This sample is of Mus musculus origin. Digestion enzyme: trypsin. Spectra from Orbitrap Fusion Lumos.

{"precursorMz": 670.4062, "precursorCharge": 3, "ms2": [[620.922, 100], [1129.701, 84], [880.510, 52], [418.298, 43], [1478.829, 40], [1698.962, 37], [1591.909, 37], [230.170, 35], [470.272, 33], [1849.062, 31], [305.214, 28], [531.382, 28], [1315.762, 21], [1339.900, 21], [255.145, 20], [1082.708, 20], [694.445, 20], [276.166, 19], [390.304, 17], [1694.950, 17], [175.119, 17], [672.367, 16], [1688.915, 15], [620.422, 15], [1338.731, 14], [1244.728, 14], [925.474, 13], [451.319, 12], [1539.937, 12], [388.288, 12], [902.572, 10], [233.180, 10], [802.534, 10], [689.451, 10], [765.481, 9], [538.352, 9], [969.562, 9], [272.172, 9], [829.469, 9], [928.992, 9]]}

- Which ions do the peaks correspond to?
  175.12 = y1 +R, 272.17 = y2 +P, 470.27 = y4 +PT, 902.57 = y5 +K[+304.2071], 1129.70 = y7 +VQ, 1244.73 = y8 +D, 1315.76 = y9 +A, 1478.83 = y10 +Y, 1591.91 = y11 +L, 418.30 = b1 +[+304.2071]-L, 531.38 = b2 +L, 694.45 = b3 +Y, 765.48 = b4 +A, 880.51 = b5 +D, 1539.94 = b8 +VQK[+304.2071], 255.15 = y2-NH3, 390.30 = a1, 305.21 = tag ion

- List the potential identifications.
  [+304.2071]-LLYADVQK[+304.2071]PTPR (firm, 99%)

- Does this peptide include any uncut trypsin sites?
  Missed sites: 0.

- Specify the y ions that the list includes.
  y1, y2, y4, y5, y7, y8, y9, y10 and y11.